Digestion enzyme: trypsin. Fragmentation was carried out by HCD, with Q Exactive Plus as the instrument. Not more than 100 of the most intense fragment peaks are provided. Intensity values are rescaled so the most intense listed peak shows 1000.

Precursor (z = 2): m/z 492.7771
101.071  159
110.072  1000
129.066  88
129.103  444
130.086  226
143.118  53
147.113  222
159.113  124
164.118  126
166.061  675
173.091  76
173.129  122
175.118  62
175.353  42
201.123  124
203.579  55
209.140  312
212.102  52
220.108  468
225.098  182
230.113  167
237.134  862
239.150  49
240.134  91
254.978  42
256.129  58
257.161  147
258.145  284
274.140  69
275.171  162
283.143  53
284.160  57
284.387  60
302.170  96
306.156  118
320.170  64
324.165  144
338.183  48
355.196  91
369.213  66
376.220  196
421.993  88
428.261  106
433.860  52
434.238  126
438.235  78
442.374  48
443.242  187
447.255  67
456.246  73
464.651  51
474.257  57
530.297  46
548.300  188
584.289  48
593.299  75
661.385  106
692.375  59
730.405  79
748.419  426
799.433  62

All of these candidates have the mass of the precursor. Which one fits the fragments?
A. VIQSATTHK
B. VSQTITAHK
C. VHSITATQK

Select C (VHSITATQK).

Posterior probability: 0.99
Ions assigned:
- 147.113: y1
- 275.171: y2
- 376.220: y3
- 447.255: y4
- 548.300: y5
- 661.385: y6
- 748.419: y7
- 443.242: y8²⁺
- 237.134: b2
- 324.165: b3
- 129.103: y1-H2O
- 130.086: y1-NH3
- 257.161: y2-H2O
- 258.145: y2-NH3
- 530.297: y5-H2O
- 730.405: y7-H2O
- 434.238: y8-H2O²⁺
- 306.156: b3-H2O
- 692.375: b7-H2O
- 209.140: a2
- 173.091: internal TA
- 173.129: internal SI-CO
- 201.123: internal SI
- 212.102: internal TQ-H2O
- 225.098: internal HS
- 230.113: internal TQ
- 256.129: internal TAT-H2O
- 274.140: internal TAT
- 284.160: internal SIT-H2O
- 302.170: internal SIT
- 320.170: internal HSI-H2O
- 338.183: internal HSI
- 101.071: immonium Q
- 110.072: immonium H